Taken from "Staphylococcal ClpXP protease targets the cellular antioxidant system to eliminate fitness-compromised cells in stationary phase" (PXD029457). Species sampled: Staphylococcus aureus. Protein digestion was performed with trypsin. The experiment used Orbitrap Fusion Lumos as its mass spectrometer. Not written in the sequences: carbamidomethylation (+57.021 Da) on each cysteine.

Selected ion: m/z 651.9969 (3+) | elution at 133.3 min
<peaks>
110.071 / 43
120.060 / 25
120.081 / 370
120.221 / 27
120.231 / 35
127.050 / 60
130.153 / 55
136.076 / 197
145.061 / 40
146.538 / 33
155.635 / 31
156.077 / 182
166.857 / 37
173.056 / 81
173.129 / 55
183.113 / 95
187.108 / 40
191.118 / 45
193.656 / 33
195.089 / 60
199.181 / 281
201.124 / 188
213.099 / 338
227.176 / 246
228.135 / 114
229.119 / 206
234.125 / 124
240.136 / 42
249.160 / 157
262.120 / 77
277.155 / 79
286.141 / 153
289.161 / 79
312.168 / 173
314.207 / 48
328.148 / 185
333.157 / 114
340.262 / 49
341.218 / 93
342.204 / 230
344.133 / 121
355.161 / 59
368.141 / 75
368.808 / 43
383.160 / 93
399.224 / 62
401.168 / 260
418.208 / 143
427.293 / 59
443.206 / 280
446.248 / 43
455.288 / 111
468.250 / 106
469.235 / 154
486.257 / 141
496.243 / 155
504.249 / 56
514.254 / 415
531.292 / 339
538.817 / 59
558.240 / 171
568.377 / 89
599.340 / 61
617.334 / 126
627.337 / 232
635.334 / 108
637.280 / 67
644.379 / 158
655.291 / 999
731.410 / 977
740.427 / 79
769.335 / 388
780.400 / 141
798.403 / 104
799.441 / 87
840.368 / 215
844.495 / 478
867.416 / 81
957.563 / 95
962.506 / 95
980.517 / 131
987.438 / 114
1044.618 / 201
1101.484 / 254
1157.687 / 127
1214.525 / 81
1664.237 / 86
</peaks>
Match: GDLDLIILNFANPDMVGH
ID confidence: high, 99%
Molecular formula: C87H136N22O27S | Precursor mass error: +1.2 ppm | Share of listed intensity explained: 57% | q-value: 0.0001 | From protein: 2,3-bisphosphoglycerate-independent phosphoglycerate mutase (gpmI, P64269) | Residues: 384-401 | Protein's organism: Staphylococcus aureus | Observed mass: 1952.969 Da | Peptide ends: one end was not made by the enzyme | Order not shown by the fragments: G1-D2
Ions assigned: 655.291 [y6] | 514.254 [b5] | 769.335 [y7] | 120.081 [immonium F] | 213.099 [y2] | 199.181 [int(LI-CO)] | 443.206 [y4] | 401.168 [b4] | 1101.484 [y10] | 227.176 [int(LI)] | 627.337 [b6] | 342.204 [int(LDL)] | 840.368 [y8] | 229.119 [int(DL)] | 201.124 [int(DL-CO)] | 328.148 [y6^2+] | 156.077 [y1] | 312.168 [y3] | 558.240 [y5] | 496.243 [b5-H2O] | 286.141 [b3] | 486.257 [a5] | 234.125 [int(NF-CO)] | 228.135 [int(LN)] | 987.438 [y9] | 333.157 [int(NFA)] | 455.288 [int(LDLI)] | 341.218 [int(ILN)] | 383.160 [b4-H2O] | 173.056 [b2] | 740.427 [b7] | 262.120 [int(NF)] | 637.280 [y6-H2O] | 599.340 [a6] | 195.089 [y2-H2O] | 340.262 [int(LII)] | 110.071 [immonium H] | 145.061 [a2]